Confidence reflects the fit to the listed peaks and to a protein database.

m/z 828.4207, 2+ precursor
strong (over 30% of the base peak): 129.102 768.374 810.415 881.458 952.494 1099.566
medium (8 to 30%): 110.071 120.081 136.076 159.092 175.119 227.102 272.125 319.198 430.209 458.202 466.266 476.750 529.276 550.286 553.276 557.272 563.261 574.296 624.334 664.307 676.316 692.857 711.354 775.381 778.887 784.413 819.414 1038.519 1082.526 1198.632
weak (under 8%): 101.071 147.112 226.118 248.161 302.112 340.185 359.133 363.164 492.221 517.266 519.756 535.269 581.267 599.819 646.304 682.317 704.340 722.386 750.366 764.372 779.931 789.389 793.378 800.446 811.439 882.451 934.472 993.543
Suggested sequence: VGDWVFALGHGGGLDR (very strong)
Monoisotopic mass: 1654.8216 Da; Matched intensity: 67%; Bond coverage: 12 of 15; Precursor neutral mass: 1654.827 Da
Assigned peaks:
mz,ion
1099.57,y11
768.37,y8
952.49,y10
881.46,y9
129.10,a2
458.20,b4
430.21,a4
1198.63,y12
574.30,y6
175.12,y1
159.09,imm(W)
711.35,y7
557.27,b5
550.29,y11^2
529.28,a5
120.08,imm(F)
819.41,prec-H2O^2
110.07,imm(H)
272.13,b3
692.86,y13^2
778.89,y15^2
775.38,b7
476.75,y10^2
359.13,int. GDW
750.37,y14^2
302.11,int. DW
599.82,y12^2
517.27,y5
704.34,b6

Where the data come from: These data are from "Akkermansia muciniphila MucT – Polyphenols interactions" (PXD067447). The sample was sourced from Akkermansia muciniphila ATCC BAA-835. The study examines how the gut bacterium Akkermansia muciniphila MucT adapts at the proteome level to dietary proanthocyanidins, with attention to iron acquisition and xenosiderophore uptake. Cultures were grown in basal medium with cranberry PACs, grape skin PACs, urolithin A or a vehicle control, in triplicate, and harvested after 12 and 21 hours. Enzyme used for proteolysis: trypsin. MS instrument: Orbitrap Exploris 480 | fragmentation: HCD.